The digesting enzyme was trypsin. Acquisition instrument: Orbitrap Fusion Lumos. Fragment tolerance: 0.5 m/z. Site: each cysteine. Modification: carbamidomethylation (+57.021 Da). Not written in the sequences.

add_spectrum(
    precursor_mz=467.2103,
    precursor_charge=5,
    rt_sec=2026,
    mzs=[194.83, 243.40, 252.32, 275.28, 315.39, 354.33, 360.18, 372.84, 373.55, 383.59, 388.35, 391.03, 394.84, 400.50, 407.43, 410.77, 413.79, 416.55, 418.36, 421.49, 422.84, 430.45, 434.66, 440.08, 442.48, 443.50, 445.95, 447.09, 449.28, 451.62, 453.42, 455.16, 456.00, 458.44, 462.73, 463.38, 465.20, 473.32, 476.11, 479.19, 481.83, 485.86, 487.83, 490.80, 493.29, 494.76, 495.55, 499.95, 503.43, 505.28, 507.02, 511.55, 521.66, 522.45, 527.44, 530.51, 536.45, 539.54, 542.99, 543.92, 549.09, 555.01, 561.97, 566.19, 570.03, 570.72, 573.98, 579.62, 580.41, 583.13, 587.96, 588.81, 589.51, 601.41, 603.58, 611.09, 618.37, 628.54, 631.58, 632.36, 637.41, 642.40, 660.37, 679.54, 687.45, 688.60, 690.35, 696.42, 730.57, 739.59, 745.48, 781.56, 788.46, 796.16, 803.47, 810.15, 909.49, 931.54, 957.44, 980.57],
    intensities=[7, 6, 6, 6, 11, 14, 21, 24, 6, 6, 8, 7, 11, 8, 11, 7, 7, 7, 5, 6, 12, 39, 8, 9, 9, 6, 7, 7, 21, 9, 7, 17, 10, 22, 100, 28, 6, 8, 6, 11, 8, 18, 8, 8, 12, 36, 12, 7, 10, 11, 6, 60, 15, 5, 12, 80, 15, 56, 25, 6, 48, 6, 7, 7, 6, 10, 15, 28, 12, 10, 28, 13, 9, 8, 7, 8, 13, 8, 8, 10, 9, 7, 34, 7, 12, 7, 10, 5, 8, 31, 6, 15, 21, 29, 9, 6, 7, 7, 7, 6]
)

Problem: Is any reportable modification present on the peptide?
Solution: No, nothing to report.

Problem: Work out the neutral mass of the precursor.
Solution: Mass (neutral) 2331.015 Da, computed as (m/z − 1.00728) × 5.

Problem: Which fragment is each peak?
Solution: y4 = 473.32, y5++ +R = 315.39, y6++ +D = 372.84, y7++ +D = 430.45, y8++ +E = 494.76, y9++ +A = 530.51, y10++ +D = 587.96, y14++ = 788.46, b4 = 505.28, b7++ +DHS = 422.84, b8 +L = 957.44, b8++ = 479.19, b9++ +N = 536.45, b11++ +SD = 637.41

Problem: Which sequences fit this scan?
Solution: CSQEDHSLNSDAEDDRKIGR 99%